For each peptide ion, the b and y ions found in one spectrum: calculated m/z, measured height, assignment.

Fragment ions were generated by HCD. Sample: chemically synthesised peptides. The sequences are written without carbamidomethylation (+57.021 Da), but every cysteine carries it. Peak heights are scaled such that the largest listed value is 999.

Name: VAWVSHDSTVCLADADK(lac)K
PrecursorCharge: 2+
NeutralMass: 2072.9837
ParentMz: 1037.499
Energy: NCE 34
mass: [147.113, 171.113, 347.229, 357.192, 456.261, 462.256, 533.293, 543.293, 648.320, 680.352, 719.357, 795.378, 832.441, 882.410, 983.458, 1082.526]
ab: [103, 73, 999, 583, 74, 185, 429, 47, 296, 67, 195, 185, 129, 66, 76, 130]
label: ["y1+", "b2+", "y2+", "b3+", "b4+", "y3+", "y4+", "b5+", "y5+", "b6+", "y6+", "b7+", "y7+", "b8+", "b9+", "b10+"]

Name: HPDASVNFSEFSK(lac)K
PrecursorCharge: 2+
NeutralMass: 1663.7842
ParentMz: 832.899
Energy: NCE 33
mass: [147.113, 235.119, 347.229, 350.146, 421.183, 434.261, 434.701, 478.217, 508.215, 579.295, 581.329, 607.283, 616.273, 710.372, 721.326, 764.370, 797.404, 868.395, 944.472, 955.427, 1058.515, 1084.469, 1157.584, 1231.538, 1244.616, 1315.653, 1318.570, 1430.680, 1518.686, 1527.733]
ab: [211, 999, 435, 60, 81, 390, 18, 19, 32, 32, 342, 57, 13, 105, 91, 156, 271, 84, 180, 55, 344, 156, 145, 78, 164, 317, 151, 339, 50, 351]
label: ["y1+", "b2+", "y2+", "b3+", "b4+", "y3+", "b8++", "b9++", "b5+", "y9++", "y4+", "b6+", "b11++", "y5+", "b7+", "y13++", "y6+", "b8+", "y7+", "b9+", "y8+", "b10+", "y9+", "b11+", "y10+", "y11+", "b12+", "y12+", "b13+", "y13+"]

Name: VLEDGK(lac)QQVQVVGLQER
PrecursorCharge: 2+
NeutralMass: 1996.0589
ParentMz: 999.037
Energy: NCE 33
mass: [175.119, 213.160, 304.162, 342.202, 432.220, 457.229, 514.251, 545.304, 602.326, 701.394, 714.367, 783.430, 800.462, 842.425, 928.521, 970.484, 1027.589, 1069.552, 1155.648, 1197.611, 1283.707, 1296.679, 1483.823, 1540.844, 1655.871, 1784.914]
ab: [177, 195, 130, 47, 298, 55, 27, 97, 999, 613, 91, 18, 420, 72, 848, 77, 545, 78, 619, 36, 526, 16, 87, 117, 101, 49]
label: ["y1+", "b2+", "y2+", "b3+", "y3+", "b4+", "b5+", "y4+", "y5+", "y6+", "b6+", "b14++", "y7+", "b7+", "y8+", "b8+", "y9+", "b9+", "y10+", "b10+", "y11+", "b11+", "y12+", "y13+", "y14+", "y15+"]

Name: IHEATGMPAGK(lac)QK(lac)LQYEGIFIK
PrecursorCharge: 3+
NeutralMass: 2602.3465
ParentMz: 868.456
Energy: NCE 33
mass: [147.113, 226.119, 251.150, 260.197, 380.193, 407.265, 419.200, 451.230, 483.229, 520.349, 552.278, 577.371, 583.287, 609.299, 706.413, 740.340, 747.375, 867.946, 869.477, 908.429, 932.514, 965.451, 997.535, 1110.619, 1112.588, 1165.567, 1293.626, 1310.735, 1438.794, 1493.742]
ab: [443, 116, 367, 204, 284, 568, 70, 74, 59, 87, 103, 452, 53, 282, 254, 999, 111, 63, 529, 226, 107, 145, 469, 663, 577, 328, 297, 240, 157, 90]
label: ["y1+", "b4++", "b2+", "y2+", "b3+", "y3+", "b8++", "b4+", "b10++", "y4+", "b5+", "y5+", "b11++", "b6+", "y6+", "b7+", "b13++", "b15++", "y7+", "b9+", "y15++", "b10+", "y8+", "y9+", "y19++", "b11+", "b12+", "y10+", "y11+", "b13+"]

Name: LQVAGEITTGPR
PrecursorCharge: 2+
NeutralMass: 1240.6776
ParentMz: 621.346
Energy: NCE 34
mass: [175.119, 242.150, 272.172, 329.193, 341.218, 412.255, 430.241, 469.277, 531.289, 598.320, 644.373, 773.415, 830.437, 901.474, 1000.542, 1128.601]
ab: [72, 763, 16, 30, 129, 14, 39, 4, 104, 6, 154, 60, 462, 816, 999, 14]
label: ["y1+", "b2+", "y2+", "y3+", "b3+", "b4+", "y4+", "b5+", "y5+", "b6+", "y6+", "y7+", "y8+", "y9+", "y10+", "y11+"]

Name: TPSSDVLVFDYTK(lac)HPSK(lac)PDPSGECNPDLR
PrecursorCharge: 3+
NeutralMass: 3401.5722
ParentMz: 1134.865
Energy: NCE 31
mass: [175.119, 199.108, 202.119, 286.140, 288.203, 373.172, 403.230, 488.199, 500.283, 572.756, 587.267, 614.326, 700.351, 774.356, 799.420, 831.904, 903.399, 923.947, 946.488, 960.420, 1024.005, 1061.515, 1090.008, 1130.044, 1171.540, 1222.087, 1224.578, 1250.598, 1302.587, 1325.626, 1395.134, 1458.198, 1525.742, 1558.195, 1559.227, 1614.738, 1643.733, 1662.801, 1740.786, 1759.854, 1846.886]
ab: [199, 578, 10, 140, 999, 84, 20, 636, 148, 7, 648, 33, 530, 67, 428, 69, 9, 11, 62, 14, 57, 83, 83, 77, 1, 13, 27, 9, 11, 30, 1, 3, 30, 1, 3, 14, 1, 45, 1, 1, 3]
label: ["y1+", "b2+", "y3++", "b3+", "y2+", "b4+", "y3+", "b5+", "y4+", "y10++", "b6+", "y5+", "b7+", "y6+", "b8+", "b14++", "y7+", "b16++", "b9+", "y8+", "b17++", "b10+", "y18++", "b19++", "y19++", "b21++", "b11+", "b22++", "y21++", "b12+", "b24++", "y24++", "b13+", "b27++", "y26++", "b28++", "y14+", "b14+", "y15+", "b15+", "b16+"]

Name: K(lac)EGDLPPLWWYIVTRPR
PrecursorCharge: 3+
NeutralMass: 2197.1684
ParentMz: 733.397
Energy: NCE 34
mass: [175.119, 272.172, 330.166, 387.187, 502.214, 628.389, 743.919, 792.446, 848.988, 904.536, 935.012, 999.533, 1090.616, 1276.695, 1486.832]
ab: [336, 74, 256, 113, 158, 59, 188, 999, 516, 103, 560, 271, 116, 52, 86]
label: ["y1+", "y2+", "b2+", "b3+", "b4+", "y5+", "y11++", "y12++", "y13++", "y7+", "y15++", "y16++", "y8+", "y9+", "y11+"]

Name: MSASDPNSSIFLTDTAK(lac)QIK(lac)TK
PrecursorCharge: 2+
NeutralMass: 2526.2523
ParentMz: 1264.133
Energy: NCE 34
mass: [147.113, 219.080, 248.160, 290.117, 377.149, 448.277, 492.176, 561.361, 689.419, 703.272, 790.304, 877.336, 889.535, 960.572, 1061.620, 1176.647, 1277.695, 1390.779, 1537.847, 1650.931, 1737.963]
ab: [100, 226, 219, 110, 72, 999, 275, 508, 492, 80, 76, 113, 346, 198, 333, 474, 959, 619, 955, 155, 160]
label: ["y1+", "b2+", "y2+", "b3+", "b4+", "y3+", "b5+", "y4+", "y5+", "b7+", "b8+", "b9+", "y6+", "y7+", "y8+", "y9+", "y10+", "y11+", "y12+", "y13+", "y14+"]